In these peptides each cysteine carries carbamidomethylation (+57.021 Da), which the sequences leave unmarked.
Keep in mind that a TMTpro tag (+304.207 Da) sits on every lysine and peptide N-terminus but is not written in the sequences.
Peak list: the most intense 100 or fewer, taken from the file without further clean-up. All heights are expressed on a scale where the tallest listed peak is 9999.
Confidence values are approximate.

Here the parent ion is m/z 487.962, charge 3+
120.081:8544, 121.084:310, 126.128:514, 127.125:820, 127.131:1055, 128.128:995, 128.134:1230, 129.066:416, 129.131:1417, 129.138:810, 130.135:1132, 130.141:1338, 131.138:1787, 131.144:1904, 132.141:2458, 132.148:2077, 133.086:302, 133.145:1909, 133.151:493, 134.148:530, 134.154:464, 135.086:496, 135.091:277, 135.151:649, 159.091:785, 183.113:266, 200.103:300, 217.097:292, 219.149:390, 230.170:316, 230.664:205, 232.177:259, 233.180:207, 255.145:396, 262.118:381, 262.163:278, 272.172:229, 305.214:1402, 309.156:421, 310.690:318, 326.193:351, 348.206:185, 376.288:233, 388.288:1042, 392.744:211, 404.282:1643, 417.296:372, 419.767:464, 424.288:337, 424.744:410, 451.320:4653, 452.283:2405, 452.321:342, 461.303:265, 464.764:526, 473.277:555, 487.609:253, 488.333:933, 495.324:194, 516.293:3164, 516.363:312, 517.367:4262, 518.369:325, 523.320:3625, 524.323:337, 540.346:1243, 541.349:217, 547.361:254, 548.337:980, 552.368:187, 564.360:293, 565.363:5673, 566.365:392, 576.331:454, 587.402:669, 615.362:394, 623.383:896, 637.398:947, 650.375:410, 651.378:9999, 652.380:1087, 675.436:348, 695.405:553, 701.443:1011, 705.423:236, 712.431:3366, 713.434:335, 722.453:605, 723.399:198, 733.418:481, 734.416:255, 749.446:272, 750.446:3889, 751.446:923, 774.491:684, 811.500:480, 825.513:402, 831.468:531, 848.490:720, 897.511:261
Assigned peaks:
mz,ion
451.320,y1 +K
565.363,y2 +N
712.431,y3 +F
811.500,y4 +V
452.283,b1 +F
523.320,b2 +A
651.378,b3 +Q
750.446,b4 +V
897.511,b5 +F
548.337,y2-NH3
695.405,y3-NH3
348.206,y3-NH3(2+)
733.418,b4-NH3
424.288,a1
495.324,a2
623.383,a3
722.453,a4
200.103,AQ internal
262.118,FN internal
120.081,F immonium
305.214,tag ion
126.128,reporter
127.125,reporter
127.131,reporter
128.128,reporter
128.134,reporter
129.131,reporter
129.138,reporter
130.135,reporter
130.141,reporter
131.138,reporter
131.144,reporter
132.141,reporter
132.148,reporter
133.145,reporter
133.151,reporter
134.148,reporter
134.154,reporter
135.151,reporter
121.084,F immonium M+1
452.321,y1 M+1
524.323,b2 M+1
566.365,y2 M+1
652.380,b3 M+1
713.434,y3 M+1
734.416,b4-NH3 M+1
751.446,b4 M+1
Possible identities:
  FAQVFNK - near certain
Modified residues: only the fixed ones | Molecular formula: C57[13C]14H110N12[15N]4O16 | Backbone bonds with an ion: 6 of 6 | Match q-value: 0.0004 | Source protein: eIF5-mimic protein 2 (Bzw1, Q9CQC6) | Position in protein: 110-116 | Protein's organism: Mus musculus | Observed mass: 1460.864 Da | Specificity: one end was not made by the enzyme | Order not fixed by the main ion series: none

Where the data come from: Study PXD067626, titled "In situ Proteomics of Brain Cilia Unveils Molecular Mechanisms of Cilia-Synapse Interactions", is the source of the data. This one is from Mus musculus. Recorded for this sample: extract: streptavidin-enriched biotinylated proteins; fraction: fraction 11. Digestion enzyme: trypsin. The fragmentation method was HCD.